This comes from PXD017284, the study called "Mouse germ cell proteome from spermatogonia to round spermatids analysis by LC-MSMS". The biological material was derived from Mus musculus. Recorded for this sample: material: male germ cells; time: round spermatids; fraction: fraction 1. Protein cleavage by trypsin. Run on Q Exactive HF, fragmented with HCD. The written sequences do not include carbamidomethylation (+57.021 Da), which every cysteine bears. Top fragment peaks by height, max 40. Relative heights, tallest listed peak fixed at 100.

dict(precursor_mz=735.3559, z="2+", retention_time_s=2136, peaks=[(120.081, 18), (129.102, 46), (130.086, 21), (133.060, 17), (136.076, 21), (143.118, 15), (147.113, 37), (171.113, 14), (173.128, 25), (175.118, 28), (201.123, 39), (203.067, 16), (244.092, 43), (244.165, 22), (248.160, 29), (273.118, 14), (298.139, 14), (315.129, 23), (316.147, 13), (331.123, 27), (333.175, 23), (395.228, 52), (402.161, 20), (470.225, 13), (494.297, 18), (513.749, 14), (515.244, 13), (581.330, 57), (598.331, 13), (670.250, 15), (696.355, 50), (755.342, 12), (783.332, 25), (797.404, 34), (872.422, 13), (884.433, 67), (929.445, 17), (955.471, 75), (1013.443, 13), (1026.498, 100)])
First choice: LSDQAASTN(deam)SVFTK - very strong, 99%
PTMs: deamidation on N9
Calculated monoisotopic mass: 1468.7046 Da
Mass error: -5.0 ppm
Share of listed intensity explained: 74%
Cleavages seen: 12 of 13
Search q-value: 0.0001
Taxon: Mus musculus
Neutral mass: 1468.697 Da
Stretches of unproven order: L1-S2
Marked peaks:
120.08: immonium F
129.10: y1-H2O
130.09: y1-NH3
147.11: y1
173.13: a2
201.12: b2
203.07: internal SD
244.09: internal DQ
248.16: y2
298.14: b3-H2O
315.13: internal DQA
316.15: b3
331.12: internal SDQ
395.23: y3
402.16: internal SDQA
494.30: y4
515.24: b5
581.33: y5
696.36: y6
797.40: y7
884.43: y8
955.47: y9
1026.50: y10